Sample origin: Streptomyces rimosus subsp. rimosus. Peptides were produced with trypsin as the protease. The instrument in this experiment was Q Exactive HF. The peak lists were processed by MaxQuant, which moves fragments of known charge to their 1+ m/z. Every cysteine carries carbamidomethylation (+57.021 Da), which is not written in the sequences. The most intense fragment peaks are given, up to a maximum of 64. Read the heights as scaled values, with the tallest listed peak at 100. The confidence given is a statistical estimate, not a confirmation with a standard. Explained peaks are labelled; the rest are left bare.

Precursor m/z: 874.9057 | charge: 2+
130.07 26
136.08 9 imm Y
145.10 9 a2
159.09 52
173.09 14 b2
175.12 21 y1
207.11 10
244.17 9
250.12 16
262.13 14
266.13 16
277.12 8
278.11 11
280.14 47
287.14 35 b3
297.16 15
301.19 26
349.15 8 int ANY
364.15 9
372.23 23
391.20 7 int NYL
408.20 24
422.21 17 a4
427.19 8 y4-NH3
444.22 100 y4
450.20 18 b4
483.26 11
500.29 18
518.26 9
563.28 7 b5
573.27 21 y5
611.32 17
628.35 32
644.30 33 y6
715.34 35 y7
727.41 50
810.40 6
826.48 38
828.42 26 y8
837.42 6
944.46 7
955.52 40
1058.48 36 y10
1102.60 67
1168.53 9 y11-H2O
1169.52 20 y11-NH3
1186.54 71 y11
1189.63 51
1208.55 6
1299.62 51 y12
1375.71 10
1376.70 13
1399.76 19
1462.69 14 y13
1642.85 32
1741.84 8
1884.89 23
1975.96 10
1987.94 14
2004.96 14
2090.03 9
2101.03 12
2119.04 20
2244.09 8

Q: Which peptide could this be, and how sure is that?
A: TANYLQDDLAAEPGDR (99%)

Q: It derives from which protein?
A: Acyl-CoA synthetase (SRIMR7_25025, A0ABY3ZAE4), residues 50 to 65.

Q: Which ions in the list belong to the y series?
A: y1, y4, y5, y6, y7, y8, y10, y11, y12 and y13.